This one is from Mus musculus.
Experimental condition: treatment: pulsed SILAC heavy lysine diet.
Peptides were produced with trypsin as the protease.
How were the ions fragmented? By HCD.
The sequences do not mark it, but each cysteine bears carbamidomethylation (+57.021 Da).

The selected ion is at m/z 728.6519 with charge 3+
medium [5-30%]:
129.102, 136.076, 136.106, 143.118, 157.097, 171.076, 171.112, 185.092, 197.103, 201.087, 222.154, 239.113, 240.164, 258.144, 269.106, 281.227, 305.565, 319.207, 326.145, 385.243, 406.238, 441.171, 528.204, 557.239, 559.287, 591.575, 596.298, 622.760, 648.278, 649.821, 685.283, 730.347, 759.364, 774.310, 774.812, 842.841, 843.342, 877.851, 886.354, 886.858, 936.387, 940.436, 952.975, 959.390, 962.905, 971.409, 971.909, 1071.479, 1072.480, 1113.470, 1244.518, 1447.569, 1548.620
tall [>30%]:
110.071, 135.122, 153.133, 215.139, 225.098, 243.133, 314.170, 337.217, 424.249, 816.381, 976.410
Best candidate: LEAVSHTSDMHCGYGDSPSK[Label:13C(6)]
Estimated confidence: 99%
PTMs: a heavy SILAC label on K20 | Mass error: -0.7 ppm | Explained intensity: 85% | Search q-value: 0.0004 | From protein: Adenylyl cyclase-associated protein 1 (Cap1, P40124) | Position in protein: 18-37 | Organism: Mus musculus | Precursor neutral mass: 2182.934 Da
Marked peaks:
H immonium	110.071
y1-H2O	135.122
Y immonium	136.076
y1-NH3	136.106
internal-AV-CO	143.118
y1	153.133
internal-SP-CO	157.097
internal-AV	171.112
internal-SP	185.092
internal-SH-CO	197.103
internal-EA	201.087
a2	215.139
y2-H2O	222.154
internal-SH	225.098
internal-HT	239.113
y2	240.164
b2	243.133
internal-AVS	258.144
internal-MH	269.106
b3	314.170
y3-H2O	319.207
internal-SHT	326.145
y3	337.217
y4-H2O	406.238
y4	424.249
internal-HTSD	441.171
y10++	557.239
y6	596.298
y11++	622.760
y7	759.364
y14++	774.310
y14++ 13C	774.812
y8	816.381
y15++	842.841
y15++ 13C	843.342
y16-NH3++	877.851
y16++	886.354
y16++ 13C	886.858
b9	940.436
y9-NH3	959.390
y18-NH3++	962.905
y18++	971.409
y9	976.410
b10	1071.479
b10 13C	1072.480
y10	1113.470
y11	1244.518